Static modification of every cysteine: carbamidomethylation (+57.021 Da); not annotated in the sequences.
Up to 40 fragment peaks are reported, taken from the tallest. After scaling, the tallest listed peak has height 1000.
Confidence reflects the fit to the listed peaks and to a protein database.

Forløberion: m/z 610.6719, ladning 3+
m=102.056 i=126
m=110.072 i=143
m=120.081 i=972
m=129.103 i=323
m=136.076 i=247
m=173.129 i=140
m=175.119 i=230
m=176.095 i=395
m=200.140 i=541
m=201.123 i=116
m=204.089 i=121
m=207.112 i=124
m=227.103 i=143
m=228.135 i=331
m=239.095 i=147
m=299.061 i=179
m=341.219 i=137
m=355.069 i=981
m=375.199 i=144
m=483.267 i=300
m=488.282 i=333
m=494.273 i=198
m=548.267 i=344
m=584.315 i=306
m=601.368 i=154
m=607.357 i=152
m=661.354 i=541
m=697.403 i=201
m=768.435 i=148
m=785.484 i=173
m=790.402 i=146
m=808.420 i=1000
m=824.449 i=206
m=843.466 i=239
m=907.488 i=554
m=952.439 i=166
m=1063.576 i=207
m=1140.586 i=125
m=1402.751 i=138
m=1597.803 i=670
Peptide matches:
1. NLISPELGVVFLNASEK, very high
PTMs: none | Monoisotopic mass: 1828.9935 Da | Precursor mass error: +0.2 ppm | Bonds covered: 9 of 16 | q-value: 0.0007 | Observed mass: 1828.994 Da
Marked peaks: 102.056 (E immonium) | 120.081 (F immonium) | 129.103 (y1-H2O+) | 173.129 (internal IS-CO) | 200.140 (a2+) | 201.123 (internal IS) | 227.103 (internal PE) | 228.135 (b2+) | 341.219 (b3+) | 548.267 (y5+) | 661.354 (y6+) | 790.402 (y7-H2O+) | 808.420 (y7+) | 824.449 (b8+) | 907.488 (y8+) | 1063.576 (y10+) | 1402.751 (y13+)

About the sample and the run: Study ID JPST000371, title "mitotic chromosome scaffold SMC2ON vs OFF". This sample is of Gallus gallus origin. Recorded for this sample: material: mitotic chromosome scaffold; silac mix: SMC2 on versus SMC2 off. For digestion, trypsin was used. Mass spectrometer used: LTQ Orbitrap Velos.